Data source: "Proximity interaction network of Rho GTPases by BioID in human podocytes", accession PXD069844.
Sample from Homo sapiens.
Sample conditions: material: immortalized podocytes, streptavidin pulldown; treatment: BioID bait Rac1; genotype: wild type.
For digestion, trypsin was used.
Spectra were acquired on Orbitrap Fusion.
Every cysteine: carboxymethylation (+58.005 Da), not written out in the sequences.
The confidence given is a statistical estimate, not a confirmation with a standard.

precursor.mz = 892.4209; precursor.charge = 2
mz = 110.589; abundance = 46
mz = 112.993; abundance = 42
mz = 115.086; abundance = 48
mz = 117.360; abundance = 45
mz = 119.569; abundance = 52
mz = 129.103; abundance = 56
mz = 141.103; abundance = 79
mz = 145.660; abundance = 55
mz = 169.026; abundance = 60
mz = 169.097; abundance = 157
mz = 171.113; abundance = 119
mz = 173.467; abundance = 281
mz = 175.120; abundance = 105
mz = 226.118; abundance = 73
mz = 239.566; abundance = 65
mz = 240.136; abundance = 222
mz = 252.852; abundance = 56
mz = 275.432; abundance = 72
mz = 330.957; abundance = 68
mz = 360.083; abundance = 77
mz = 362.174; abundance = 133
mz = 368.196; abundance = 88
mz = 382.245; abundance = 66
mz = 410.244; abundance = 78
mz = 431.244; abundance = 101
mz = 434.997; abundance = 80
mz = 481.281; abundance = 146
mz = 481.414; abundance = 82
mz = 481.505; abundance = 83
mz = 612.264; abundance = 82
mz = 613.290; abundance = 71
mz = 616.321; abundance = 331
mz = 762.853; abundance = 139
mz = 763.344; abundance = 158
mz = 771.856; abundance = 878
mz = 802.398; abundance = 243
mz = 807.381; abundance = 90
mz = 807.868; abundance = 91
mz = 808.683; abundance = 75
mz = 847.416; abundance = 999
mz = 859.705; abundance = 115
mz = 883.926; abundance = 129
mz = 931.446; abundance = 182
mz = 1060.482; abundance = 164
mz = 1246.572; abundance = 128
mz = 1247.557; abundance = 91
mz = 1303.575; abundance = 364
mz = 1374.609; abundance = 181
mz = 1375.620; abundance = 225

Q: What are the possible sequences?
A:
1. LGAPAAGGEEEWGQQQR (confidence 99%)

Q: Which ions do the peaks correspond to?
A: internal-AP-CO 141.103, internal-AP 169.097, b2 171.113, y1 175.120, internal-GAP 226.118, internal-APA 240.136, a5 382.245, b5 410.244, y3 431.244, b6 481.281, y5 616.321, y14-H2O++ 762.853, y14-NH3++ 763.344, y14++ 771.856, y6 802.398, y15++ 807.381, precursor-NH3++ 883.926, y7 931.446, y8 1060.482, y10 1246.572, y11 1303.575, y12 1374.609, y12 isotope 1375.620